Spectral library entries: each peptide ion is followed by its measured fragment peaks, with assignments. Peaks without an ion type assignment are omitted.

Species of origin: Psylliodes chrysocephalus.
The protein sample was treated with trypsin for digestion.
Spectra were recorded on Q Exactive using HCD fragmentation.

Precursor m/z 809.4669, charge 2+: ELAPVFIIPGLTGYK
(120.081,5) = immonium F;
(129.102,2) = y1-H2O;
(136.076,3) = immonium Y;
(141.102,4) = AP-CO internal;
(147.113,3) = y1;
(169.098,7) = AP internal;
(169.133,49) = PV-CO internal;
(197.128,39) = PV internal;
(215.139,24) = a2;
(225.123,7) = b2-H2O;
(233.164,4) = FI-CO internal;
(243.134,27) = b2;
(247.144,2) = VF internal;
(261.159,6) = FI internal;
(268.166,12) = APV internal;
(296.160,5) = b3-H2O;
(310.176,3) = y2;
(314.171,6) = b3;
(344.197,34) = PVF internal;
(360.227,2) = VFI internal;
(367.196,4) = y3;
(368.208,2) = y7++;
(369.215,2) = PGLT internal;
(374.243,2) = FII internal;
(393.212,3) = b4-H2O;
(415.232,4) = APVF internal;
(426.235,2) = PGLTG internal;
(457.281,27) = PVFI internal;
(468.244,8) = y4;
(482.297,2) = a5;
(492.282,6) = b5-H2O;
(510.291,3) = b5;
(570.365,9) = PVFII internal;
(589.296,5) = PGLTGY internal;
(638.351,4) = y6;
(639.352,4) = b6-H2O;
(652.884,9) = y12++;
(657.363,2) = b6;
(688.403,2) = y13++;
(688.903,2) = y13++ isotope;
(717.394,4) = y7-H2O;
(735.403,100) = y7;
(770.441,3) = b7;
(830.470,2) = y8-H2O;
(848.488,37) = y8;
(961.573,22) = y9;
(1108.641,41) = y10;
(1207.712,8) = y11;
(1304.765,14) = y12;
(1375.795,2) = y13
Match probability: 0.99

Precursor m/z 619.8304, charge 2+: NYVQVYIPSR
(86.097,13) = immonium L/I;
(101.071,5) = immonium Q;
(136.076,22) = immonium Y;
(175.119,9) = y1;
(200.139,4) = VQ-CO internal;
(228.134,23) = VQ internal;
(235.144,5) = YV-CO internal;
(250.118,100) = a2;
(261.086,3) = b2-NH3;
(263.139,2) = YV internal;
(278.113,64) = b2;
(327.202,4) = VQV internal;
(342.176,10) = y3-NH3;
(359.206,39) = y3;
(360.156,6) = b3-NH3;
(377.182,47) = b3;
(391.196,5) = YVQ internal;
(422.737,8) = y7-H2O++;
(472.288,14) = y4;
(505.240,7) = b4;
(604.306,4) = b5;
(635.351,53) = y5;
(734.420,43) = y6;
(845.452,11) = y7-NH3;
(862.478,81) = y7;
(961.546,41) = y8
Match probability: 0.99

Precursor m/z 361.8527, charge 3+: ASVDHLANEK
(84.045,8) = immonium E-H2O;
(84.081,70) = immonium K-NH3;
(86.097,46) = immonium L/I;
(102.056,10) = immonium E;
(110.072,12) = immonium H;
(129.102,100) = y1-H2O;
(130.086,27) = y1-NH3;
(131.082,35) = a2;
(147.113,42) = y1;
(159.077,27) = b2;
(159.113,63) = SV-CO internal;
(187.108,30) = SV internal;
(253.094,8) = DH internal;
(258.144,9) = b3;
(356.194,69) = y6++;
(396.188,10) = b8-NH3++;
(413.706,70) = y7++;
(454.232,11) = y8-H2O++;
(461.236,53) = y4;
(463.244,45) = y8++;
(506.758,93) = y9++;
(574.320,10) = y5;
(711.377,14) = y6;
(826.400,31) = y7
Match probability: 0.99

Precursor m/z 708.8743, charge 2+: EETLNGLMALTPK
(129.102,70) = y1-H2O;
(130.086,14) = y1-NH3;
(147.113,39) = y1;
(231.098,35) = a2;
(241.081,26) = b2-H2O;
(244.165,100) = y2;
(259.092,36) = b2;
(342.129,61) = b3-H2O;
(345.213,57) = y3;
(360.140,30) = b3;
(529.336,19) = y5;
(626.276,22) = b6-H2O;
(660.374,36) = y6;
(830.481,58) = y8;
(927.496,15) = y9-NH3;
(944.524,69) = y9;
(1057.607,17) = y10;
(1158.652,18) = y11
Match probability: 0.99

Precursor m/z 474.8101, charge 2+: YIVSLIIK
(72.081,12) = immonium V;
(84.081,9) = immonium K-NH3;
(86.097,82) = immonium L/I;
(129.102,11) = y1-H2O;
(130.086,5) = y1-NH3;
(136.076,85) = immonium Y;
(147.113,13) = y1;
(183.112,2) = SL-H2O internal;
(187.108,3) = VS internal;
(199.181,6) = LI-CO internal;
(201.123,7) = SL internal;
(227.174,4) = LI internal;
(242.185,3) = y2-H2O;
(249.160,100) = a2;
(260.197,16) = y2;
(277.154,19) = b2;
(282.181,10) = IVS-H2O internal;
(300.192,9) = IVS internal;
(314.205,5) = SLI internal;
(373.280,5) = y3;
(413.275,12) = IVSL internal;
(427.290,2) = SLII internal;
(486.362,3) = y4;
(573.397,11) = y5;
(672.466,48) = y6;
(785.552,6) = y7
Match probability: 0.99

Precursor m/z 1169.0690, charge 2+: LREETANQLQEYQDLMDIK
(229.119,6) = DL internal;
(242.187,9) = y2-H2O;
(260.197,100) = y2;
(357.214,8) = y3-H2O;
(375.223,28) = y3;
(399.235,6) = b3;
(407.156,7) = YQD internal;
(506.264,26) = y4;
(528.279,12) = b4;
(619.349,50) = y5;
(629.325,8) = b5;
(700.361,11) = b6;
(734.376,15) = y6;
(814.407,12) = b7;
(851.393,10) = b14-NH3++;
(859.903,19) = b14++;
(862.437,9) = y7;
(916.449,10) = b15++;
(942.465,21) = b8;
(1025.498,15) = y8;
(1027.559,7) = a9;
(1039.477,35) = b17++;
(1055.549,34) = b9;
(1096.024,6) = b18++;
(1154.547,11) = y9;
(1160.563,46) = precursor-NH3++;
(1183.609,37) = b10;
(1265.572,6) = y10-NH3;
(1282.606,8) = y10;
(1312.648,36) = b11;
(1395.688,8) = y11;
(1475.705,20) = b12;
(1603.759,17) = b13;
(1718.803,42) = b14;
(1831.904,14) = b15;
(1962.923,23) = b16;
(2077.958,63) = b17;
(2191.049,8) = b18
Match probability: 0.99